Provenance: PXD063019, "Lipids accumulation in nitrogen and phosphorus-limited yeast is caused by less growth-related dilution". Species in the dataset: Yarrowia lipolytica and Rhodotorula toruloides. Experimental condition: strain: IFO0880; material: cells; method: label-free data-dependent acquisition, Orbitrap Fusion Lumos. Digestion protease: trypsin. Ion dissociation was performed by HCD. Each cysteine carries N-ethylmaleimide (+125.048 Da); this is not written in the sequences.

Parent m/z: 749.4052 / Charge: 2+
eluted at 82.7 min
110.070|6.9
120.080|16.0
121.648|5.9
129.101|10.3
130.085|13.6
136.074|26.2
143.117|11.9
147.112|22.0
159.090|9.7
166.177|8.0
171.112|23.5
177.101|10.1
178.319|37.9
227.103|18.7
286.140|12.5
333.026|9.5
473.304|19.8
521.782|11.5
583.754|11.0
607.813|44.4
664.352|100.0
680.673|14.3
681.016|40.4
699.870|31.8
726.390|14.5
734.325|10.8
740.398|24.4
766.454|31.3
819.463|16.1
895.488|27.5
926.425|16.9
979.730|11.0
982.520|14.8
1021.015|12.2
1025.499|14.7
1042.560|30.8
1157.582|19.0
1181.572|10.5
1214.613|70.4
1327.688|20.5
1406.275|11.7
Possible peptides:
  VAIGDFEGHVGLGVK (almost certain)
Elemental formula: C68H108N18O20
Theoretical neutral mass: 1496.7987 Da
Mass error: -1.9 ppm
Backbone bonds with an ion: 10 of 14
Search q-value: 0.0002
Organism: Rhodotorula toruloides
Specificity: one end was not made by the enzyme
Residues whose order the peaks leave open: G8-H9, G11-V14
Assigned peaks: y(1) at 147.112; y(5) at 473.304; y(8) at 766.454; y(9) at 895.488; y(10) at 1042.560; y(10)(2+) at 521.782; y(11) at 1157.582; y(12) at 1214.613; y(12)(2+) at 607.813; y(13) at 1327.688; y(13)(2+) at 664.352; y(14)(2+) at 699.870; b(2) at 171.112; b(9) at 926.425; b(10) at 1025.499; y(1)-H2O at 129.101; y(1)-NH3 at 130.085; a(2) at 143.117; precursor-H2O(2+) at 740.398; imm H at 110.070; imm F at 120.080